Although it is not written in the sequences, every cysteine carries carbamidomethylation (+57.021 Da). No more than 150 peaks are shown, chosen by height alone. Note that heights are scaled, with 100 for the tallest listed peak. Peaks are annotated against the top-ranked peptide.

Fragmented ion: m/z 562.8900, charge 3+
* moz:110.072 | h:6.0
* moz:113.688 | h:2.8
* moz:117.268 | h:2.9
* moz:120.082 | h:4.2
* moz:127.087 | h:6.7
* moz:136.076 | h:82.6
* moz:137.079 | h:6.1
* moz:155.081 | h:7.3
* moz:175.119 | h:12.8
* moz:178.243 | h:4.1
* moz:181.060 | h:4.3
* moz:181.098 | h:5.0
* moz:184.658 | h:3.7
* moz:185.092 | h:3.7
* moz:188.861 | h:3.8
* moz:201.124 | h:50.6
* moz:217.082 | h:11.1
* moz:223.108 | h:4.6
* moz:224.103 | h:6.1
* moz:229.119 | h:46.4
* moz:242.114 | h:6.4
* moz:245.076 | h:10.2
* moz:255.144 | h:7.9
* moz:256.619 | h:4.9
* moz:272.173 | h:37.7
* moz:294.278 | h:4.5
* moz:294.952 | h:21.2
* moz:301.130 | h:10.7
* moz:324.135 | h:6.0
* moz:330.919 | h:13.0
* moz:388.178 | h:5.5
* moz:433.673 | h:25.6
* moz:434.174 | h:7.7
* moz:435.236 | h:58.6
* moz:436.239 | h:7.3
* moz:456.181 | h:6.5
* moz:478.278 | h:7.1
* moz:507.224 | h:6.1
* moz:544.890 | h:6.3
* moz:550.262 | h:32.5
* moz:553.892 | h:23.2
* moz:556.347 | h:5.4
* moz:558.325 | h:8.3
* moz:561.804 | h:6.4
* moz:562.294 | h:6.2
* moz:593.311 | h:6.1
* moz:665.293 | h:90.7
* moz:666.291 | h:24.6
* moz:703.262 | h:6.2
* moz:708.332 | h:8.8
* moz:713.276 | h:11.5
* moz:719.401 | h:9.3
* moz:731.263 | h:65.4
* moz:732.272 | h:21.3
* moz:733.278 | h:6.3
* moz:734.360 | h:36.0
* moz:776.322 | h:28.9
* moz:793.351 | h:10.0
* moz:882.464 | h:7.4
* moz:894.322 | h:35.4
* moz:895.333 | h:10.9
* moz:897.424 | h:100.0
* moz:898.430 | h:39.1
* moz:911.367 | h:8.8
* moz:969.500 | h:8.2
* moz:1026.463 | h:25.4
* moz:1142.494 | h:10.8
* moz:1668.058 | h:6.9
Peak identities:
175.12,y_1
272.17,y_2
435.24,y_3
550.26,y_4
665.29,y_5
793.35,y_6
245.08,b_2
731.26,b_6
894.32,b_7
255.14,y_2-17
776.32,y_6-17
388.18,y_6-18^2
217.08,a_2
301.13,int(YH)
110.07,immonium H
136.08,immonium Y
137.08,immonium Y+i
436.24,y_3+i
666.29,y_5+i
732.27,b_6+i
733.28,b_6+2i
895.33,b_7+i
Leading candidate: DEYHGEYQDDYPR
Posterior probability: 90%
PTMs: none; Chemical formula: C73H95N19O28; Theoretical neutral mass: 1685.6594 Da; Mass error: -6.6 ppm; Intensity explained: 49%; Bond coverage: 8 of 12; Taxon: Homo sapiens; Order not shown by the fragments: D1-E2, Y3-E6

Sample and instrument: Sample from Homo sapiens. The spectra were recorded with HCD fragmentation.